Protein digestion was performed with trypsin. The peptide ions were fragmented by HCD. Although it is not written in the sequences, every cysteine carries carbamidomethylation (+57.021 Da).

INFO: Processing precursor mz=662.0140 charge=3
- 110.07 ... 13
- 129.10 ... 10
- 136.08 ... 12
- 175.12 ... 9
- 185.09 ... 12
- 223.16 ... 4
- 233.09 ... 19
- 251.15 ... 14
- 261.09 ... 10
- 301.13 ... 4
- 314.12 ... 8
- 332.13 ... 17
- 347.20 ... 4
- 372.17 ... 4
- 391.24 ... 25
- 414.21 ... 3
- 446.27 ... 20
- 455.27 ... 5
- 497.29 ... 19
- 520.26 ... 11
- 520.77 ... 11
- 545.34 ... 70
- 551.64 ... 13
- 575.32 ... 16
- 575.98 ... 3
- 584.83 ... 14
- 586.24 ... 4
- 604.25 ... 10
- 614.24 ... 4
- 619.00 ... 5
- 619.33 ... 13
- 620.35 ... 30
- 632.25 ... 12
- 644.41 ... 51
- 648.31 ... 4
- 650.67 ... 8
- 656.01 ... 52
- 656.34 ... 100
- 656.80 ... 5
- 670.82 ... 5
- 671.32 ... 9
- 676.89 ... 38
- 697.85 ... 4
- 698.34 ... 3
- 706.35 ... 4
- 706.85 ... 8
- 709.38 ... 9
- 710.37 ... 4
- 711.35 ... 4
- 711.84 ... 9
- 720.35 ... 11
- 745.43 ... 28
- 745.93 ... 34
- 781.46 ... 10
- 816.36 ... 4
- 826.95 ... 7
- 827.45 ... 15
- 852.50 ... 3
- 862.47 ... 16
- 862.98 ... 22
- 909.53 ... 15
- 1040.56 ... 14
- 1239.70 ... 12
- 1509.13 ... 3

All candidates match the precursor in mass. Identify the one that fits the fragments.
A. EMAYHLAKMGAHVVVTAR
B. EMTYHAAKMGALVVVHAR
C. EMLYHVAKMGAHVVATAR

Candidate A, EMAYHLAKMGAHVVVTAR. Matches among the b and y ions: 24 for A, 3 for B and 4 for C.

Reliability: 99%
Peaks accounted for: immonium H 110.07 | immonium Y 136.08 | y1 175.12 | internal-HL-CO 223.16 | a2 233.09 | internal-HL 251.15 | b2 261.09 | internal-YH 301.13 | b3-H2O 314.12 | b3 332.13 | y3 347.20 | internal-AYH 372.17 | y7++ 391.24 | y4 446.27 | y9++ 455.27 | y5 545.34 | y15+++ 551.64 | y16+++ 575.32 | y11++ 584.83 | a5 604.25 | b5-H2O 614.24 | y17+++ 619.00 | y12++ 620.35 | b5 632.25 | y6 644.41 | prec-H2O+++ 656.01 | prec-NH3+++ 656.34 | b12++ 670.82 | y13++ 676.89 | b13-H2O++ 711.35 | b13-NH3++ 711.84 | b13++ 720.35 | y14++ 745.43 | y7 781.46 | b7 816.36 | y15++ 826.95 | y8 852.50 | y16++ 862.47 | y16++ 13C 862.98 | y9 909.53 | y10 1040.56 | y12 1239.70